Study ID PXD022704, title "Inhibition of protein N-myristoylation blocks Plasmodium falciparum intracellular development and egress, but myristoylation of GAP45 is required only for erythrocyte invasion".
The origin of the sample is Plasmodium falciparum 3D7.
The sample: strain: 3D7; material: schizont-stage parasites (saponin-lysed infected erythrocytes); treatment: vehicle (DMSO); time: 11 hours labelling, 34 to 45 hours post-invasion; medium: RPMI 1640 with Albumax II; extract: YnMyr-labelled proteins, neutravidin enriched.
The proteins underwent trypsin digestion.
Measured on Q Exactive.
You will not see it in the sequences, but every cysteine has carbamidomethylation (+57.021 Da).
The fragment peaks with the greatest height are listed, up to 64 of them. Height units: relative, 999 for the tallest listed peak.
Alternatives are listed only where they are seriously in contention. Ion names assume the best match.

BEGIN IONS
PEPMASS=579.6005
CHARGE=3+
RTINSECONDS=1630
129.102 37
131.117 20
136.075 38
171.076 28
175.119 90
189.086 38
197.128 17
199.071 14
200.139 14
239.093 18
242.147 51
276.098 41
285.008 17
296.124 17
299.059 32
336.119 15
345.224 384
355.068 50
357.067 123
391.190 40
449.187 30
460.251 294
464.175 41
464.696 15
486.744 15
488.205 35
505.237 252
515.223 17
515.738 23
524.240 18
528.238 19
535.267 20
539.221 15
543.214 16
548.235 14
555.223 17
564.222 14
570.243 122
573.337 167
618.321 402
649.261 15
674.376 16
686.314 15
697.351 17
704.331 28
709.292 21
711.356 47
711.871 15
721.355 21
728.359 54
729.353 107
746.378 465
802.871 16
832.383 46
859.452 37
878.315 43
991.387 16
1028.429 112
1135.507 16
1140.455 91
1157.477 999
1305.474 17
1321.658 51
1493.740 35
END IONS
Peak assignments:
175.119	y1 +R
391.190	y3 +SE
505.237	y4 +N
618.321	y5 +I
746.378	y6 +Q
859.452	y7 +I
189.086	b2 +ST
336.119	b3 +M[Oxidation]
464.175	b4 +Q
649.261	b6 +GQ
878.315	b8 +DN
488.205	y4-NH3
728.359	y6-H2O
729.353	y6-NH3
171.076	b2-H2O
Putative peptide: STM[Oxidation]QGQDNIQINSER
Match confidence: firm, 99%
Runners-up: none in contention
Monoisotopic mass: 1735.7795 Da
Mass error: +0.1 ppm
Bonds covered: 10 of 14
Taxon: Plasmodium falciparum
Observed mass: 1735.780 Da